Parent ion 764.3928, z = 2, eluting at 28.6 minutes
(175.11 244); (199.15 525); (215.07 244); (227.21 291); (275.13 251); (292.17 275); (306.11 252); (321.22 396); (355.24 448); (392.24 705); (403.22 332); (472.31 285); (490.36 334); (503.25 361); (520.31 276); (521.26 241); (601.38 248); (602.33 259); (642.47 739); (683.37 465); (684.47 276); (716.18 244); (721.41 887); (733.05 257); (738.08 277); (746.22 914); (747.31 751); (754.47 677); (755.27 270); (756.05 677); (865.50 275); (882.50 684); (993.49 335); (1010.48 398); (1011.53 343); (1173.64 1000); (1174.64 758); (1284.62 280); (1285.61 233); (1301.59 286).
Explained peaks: a2 = 199.15, b2 = 227.21, y3 = 321.22, b3 = 355.24, y4 = 392.24, a4 = 490.36, y5-NH3 = 503.25, y5 = 520.31, y6 = 683.37, y7 = 754.47, y7 13C = 755.27, y8-NH3 = 865.50, y8 = 882.50, y9 = 1010.48, y10 = 1173.64, y10 13C = 1174.64, y11-NH3 = 1284.62, y11-NH3 13C = 1285.61, y11 = 1301.59
Leading candidate: LLQYQQAYQASSK [99%]
Molecular formula: C68H106N18O22
Intensity explained: 51%

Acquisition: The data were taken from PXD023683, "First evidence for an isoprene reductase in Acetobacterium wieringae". Recorded for this sample: organism: enrichment culture (Acetobacterium wieringae and Comamonas sp.); material: cells; medium: H2/bicarbonate minimal medium; treatment: no isoprene; time: 10 days. Protease: trypsin. MS2 spectra: HCD, acquired on Orbitrap Fusion Lumos. The fragment scans are low resolution (about ±0.5 m/z).